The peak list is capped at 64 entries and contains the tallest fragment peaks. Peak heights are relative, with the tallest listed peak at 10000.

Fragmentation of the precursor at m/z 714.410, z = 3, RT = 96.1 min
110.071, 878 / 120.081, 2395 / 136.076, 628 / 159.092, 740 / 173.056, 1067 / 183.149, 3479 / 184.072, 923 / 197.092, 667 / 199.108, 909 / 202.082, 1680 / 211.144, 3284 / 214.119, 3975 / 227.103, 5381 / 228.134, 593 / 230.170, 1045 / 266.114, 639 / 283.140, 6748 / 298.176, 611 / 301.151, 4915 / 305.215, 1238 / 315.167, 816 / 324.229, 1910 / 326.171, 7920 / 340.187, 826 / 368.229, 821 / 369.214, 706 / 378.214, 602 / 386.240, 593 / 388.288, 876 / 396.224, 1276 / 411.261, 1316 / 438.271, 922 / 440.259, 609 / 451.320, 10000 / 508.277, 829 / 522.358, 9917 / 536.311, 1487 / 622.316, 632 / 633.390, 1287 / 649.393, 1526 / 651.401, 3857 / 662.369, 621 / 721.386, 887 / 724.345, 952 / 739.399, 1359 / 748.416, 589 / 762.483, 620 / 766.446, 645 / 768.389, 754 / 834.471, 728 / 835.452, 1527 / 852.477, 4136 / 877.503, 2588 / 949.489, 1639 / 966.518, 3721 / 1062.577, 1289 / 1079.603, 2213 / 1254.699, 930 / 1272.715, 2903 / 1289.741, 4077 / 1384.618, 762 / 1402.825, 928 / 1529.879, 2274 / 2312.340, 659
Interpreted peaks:
m/z 451.320: y1
m/z 522.358: y2
m/z 326.171: internal PEV
m/z 283.140: b3-18
m/z 227.103: internal PE
m/z 301.151: b3
m/z 852.477: b8
m/z 1289.741: b12
m/z 214.119: b2
m/z 651.401: y3
m/z 966.518: y6
m/z 183.149: internal LP-28
m/z 211.144: internal LP
m/z 1272.715: b12-17
m/z 1079.603: y7
m/z 324.229: internal LPI
m/z 202.082: internal NS
m/z 949.489: y6-17
m/z 835.452: b8-17
m/z 649.393: internal PEVLPI
m/z 536.311: internal PEVLP
m/z 739.399: b7
m/z 1062.577: y7-17
m/z 633.390: y3-18
m/z 396.224: b4-18
m/z 305.215: whole tag
m/z 1402.825: y10
m/z 184.072: internal NS-18
m/z 438.271: internal PILN
m/z 199.108: internal PE-28
m/z 721.386: b7-18
m/z 340.187: internal LPE
m/z 315.167: internal NSL
m/z 834.471: b8-18
m/z 197.092: b2-17
m/z 622.316: b6-18
m/z 298.176: internal SLP
m/z 228.134: internal LN
m/z 748.416: y4-17
Proposed sequence: VNSLPEVLPILNSNEAK[+304.2071]
Chance of being right: 99%
Modifications: a TMTpro tag on K17; Molecular formula: C89[13C]7H162N22[15N]2O30; Calculated mass: 2140.2064 Da; Share of listed intensity explained: 81%; Backbone bonds with an ion: 10 of 16; From protein: Integrin subunit alpha 6 (Itga6, A0ABK0LL92); Location: 636-652; Protein's organism: Rattus norvegicus; Neutral mass: 2140.208 Da

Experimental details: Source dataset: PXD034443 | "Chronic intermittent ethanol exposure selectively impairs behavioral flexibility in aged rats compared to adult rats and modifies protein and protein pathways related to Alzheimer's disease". Source species: Rattus norvegicus. Recorded for this sample: material: hippocampus; time: young adult (8 weeks old at start); tmt mix: ethanol gavage and water gavage rats; fraction: 2. Enzyme used for proteolysis: trypsin. The instrument in this experiment was Q Exactive HF.